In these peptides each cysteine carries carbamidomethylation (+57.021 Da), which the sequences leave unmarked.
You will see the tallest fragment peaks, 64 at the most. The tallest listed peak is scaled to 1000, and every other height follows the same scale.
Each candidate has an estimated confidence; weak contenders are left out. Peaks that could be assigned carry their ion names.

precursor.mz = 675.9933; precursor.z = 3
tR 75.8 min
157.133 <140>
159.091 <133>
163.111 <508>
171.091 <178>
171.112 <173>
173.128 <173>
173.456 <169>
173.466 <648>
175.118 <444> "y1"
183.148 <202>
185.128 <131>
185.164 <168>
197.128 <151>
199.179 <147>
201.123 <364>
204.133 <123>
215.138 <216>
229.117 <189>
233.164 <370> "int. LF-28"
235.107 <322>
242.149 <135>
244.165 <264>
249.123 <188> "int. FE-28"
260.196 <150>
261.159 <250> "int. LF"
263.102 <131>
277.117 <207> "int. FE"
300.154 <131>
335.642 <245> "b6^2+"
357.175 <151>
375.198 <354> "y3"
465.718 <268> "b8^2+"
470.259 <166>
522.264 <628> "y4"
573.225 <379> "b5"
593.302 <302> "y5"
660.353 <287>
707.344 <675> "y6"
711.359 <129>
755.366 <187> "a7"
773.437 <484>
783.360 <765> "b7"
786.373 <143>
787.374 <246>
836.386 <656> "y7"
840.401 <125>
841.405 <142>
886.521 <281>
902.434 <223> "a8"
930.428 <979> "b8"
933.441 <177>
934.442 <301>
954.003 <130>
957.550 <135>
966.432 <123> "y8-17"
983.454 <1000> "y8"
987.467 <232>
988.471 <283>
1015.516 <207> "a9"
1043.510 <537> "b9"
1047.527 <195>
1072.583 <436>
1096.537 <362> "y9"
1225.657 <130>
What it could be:
1. DRDGEPLFLFENAFAER [99%]
PTMs: none
Monoisotopic mass: 2024.9592 Da
Precursor mass error: -0.6 ppm
Bond coverage: 11 of 16
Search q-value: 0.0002
Measured neutral mass: 2024.958 Da
Residues the ladder does not order: D1-E5, A15-E16

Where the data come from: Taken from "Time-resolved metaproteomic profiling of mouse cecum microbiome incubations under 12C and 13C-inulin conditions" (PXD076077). Peptides were generated by digestion with trypsin. Setup: Orbitrap Fusion, HCD.